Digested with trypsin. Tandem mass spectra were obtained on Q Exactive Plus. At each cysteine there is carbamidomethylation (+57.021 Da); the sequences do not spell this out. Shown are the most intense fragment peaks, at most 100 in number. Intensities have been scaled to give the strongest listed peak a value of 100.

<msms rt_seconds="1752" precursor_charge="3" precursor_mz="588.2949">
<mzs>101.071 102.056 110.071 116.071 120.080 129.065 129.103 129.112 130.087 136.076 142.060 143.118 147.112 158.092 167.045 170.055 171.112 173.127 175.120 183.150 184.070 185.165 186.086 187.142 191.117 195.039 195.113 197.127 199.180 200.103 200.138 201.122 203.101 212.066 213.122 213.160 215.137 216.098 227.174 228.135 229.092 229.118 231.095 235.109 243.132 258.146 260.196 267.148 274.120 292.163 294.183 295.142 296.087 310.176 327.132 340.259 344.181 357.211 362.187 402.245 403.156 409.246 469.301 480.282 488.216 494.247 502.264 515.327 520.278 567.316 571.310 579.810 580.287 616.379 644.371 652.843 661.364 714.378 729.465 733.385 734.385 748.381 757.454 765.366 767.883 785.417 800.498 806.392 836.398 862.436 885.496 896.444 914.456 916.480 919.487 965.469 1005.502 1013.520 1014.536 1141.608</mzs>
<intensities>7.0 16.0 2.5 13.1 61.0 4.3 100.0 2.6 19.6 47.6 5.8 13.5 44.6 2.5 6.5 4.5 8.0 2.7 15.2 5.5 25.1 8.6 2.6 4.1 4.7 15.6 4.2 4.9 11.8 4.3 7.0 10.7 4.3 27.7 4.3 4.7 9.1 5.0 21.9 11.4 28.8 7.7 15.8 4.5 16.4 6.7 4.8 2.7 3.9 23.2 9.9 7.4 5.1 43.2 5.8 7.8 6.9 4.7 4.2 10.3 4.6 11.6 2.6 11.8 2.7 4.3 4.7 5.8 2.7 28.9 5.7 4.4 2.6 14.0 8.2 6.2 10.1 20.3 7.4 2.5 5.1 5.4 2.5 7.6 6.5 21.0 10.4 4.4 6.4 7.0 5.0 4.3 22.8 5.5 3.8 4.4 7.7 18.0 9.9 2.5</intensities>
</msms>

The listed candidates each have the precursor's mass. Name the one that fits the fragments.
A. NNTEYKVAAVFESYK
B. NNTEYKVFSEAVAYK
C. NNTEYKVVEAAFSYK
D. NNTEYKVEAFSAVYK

Answer: D (NNTEYKVEAFSAVYK).

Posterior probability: 99%
Fragment ions:
mz,ion
102.06,imm. E
120.08,imm. F
129.10,y1-H2O+
130.09,y1-NH3+
136.08,imm. Y
147.11,y1+
212.07,b2-NH3+
229.09,b2+
258.15,internal SAV
292.16,y2-H2O+
310.18,y2+
357.21,internal KVE
409.25,y3+
480.28,y4+
520.28,internal EYKV
567.32,y5+
571.31,y10++
652.84,y11++
714.38,y6+
767.88,y13++
785.42,y7+
896.44,y8-H2O+
914.46,y8+
1013.52,y9+
1141.61,y10+